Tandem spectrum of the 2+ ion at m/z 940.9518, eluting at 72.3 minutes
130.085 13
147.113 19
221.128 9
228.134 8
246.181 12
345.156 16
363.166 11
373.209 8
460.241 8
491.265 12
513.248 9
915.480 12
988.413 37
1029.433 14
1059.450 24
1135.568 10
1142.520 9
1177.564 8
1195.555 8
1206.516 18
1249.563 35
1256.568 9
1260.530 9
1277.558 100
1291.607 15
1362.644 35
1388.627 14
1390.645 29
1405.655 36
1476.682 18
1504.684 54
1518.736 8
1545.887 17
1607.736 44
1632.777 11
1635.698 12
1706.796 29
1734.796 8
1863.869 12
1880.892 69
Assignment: FTNLNNFDAFAINMVK + a sodium ion in place of a proton (+21.982 Da) (site open)
Probability correct: 0.90
Fragment ions:
130.085 13 y1-NH3
147.113 19 y1
221.128 9 a2
228.134 8 internal NL
246.181 12 y2
345.156 16 b3-H2O
363.166 11 b3
373.209 8 unassigned
460.241 8 unassigned
491.265 12 y4
513.248 9 unassigned
915.480 12 unassigned
988.413 37 b8
1029.433 14 unassigned
1059.450 24 b9
1135.568 10 unassigned
1142.520 9 unassigned
1177.564 8 y10
1195.555 8 unassigned
1206.516 18 b10
1249.563 35 a11
1256.568 9 unassigned
1260.530 9 b11-NH3
1277.558 100 b11
1291.607 15 y11
1362.644 35 a12
1388.627 14 y12-NH3
1390.645 29 b12
1405.655 36 y12
1476.682 18 a13
1504.684 54 b13
1518.736 8 y13
1545.887 17 unassigned
1607.736 44 unassigned
1632.777 11 y14
1635.698 12 unassigned
1706.796 29 a15
1734.796 8 b15
1863.869 12 unassigned
1880.892 69 p

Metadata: Recorded for this sample: organism: Treponema phagedenis; material: cell pellet. Digestion: trypsin. Spectra were acquired on Q Exactive.